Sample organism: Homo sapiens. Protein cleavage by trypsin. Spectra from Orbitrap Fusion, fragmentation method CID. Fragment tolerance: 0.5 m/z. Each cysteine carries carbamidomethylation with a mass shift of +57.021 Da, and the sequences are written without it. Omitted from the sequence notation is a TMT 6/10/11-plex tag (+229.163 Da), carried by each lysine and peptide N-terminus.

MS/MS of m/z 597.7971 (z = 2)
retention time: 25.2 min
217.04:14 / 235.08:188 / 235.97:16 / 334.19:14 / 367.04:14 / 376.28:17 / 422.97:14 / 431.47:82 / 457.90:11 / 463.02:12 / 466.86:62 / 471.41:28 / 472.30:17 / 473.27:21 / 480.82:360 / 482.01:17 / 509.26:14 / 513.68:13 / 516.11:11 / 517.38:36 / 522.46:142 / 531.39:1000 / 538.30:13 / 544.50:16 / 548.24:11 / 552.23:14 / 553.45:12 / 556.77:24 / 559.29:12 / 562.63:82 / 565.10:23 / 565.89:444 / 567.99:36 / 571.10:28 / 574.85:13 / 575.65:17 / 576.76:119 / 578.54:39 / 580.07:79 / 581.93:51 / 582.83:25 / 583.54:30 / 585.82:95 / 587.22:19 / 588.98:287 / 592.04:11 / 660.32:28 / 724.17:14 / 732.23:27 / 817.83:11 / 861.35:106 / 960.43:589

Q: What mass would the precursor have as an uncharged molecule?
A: A neutral mass of 1193.580 Da follows from (m/z − 1.00728) × 2.

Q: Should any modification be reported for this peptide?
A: Yes. To report: oxidation on M4.

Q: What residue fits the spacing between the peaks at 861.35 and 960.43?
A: The peaks are 99.08 apart, matching valine (V) with residue mass 99.07.

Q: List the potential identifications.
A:
1. LQNM(+15.99)EVTD [0.99]

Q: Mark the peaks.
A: y(2) = 235.08 | b(2) = 471.41 | b(4) = 732.23 | b(5) = 861.35 | b(6) = 960.43 | prec-H2O++ = 588.98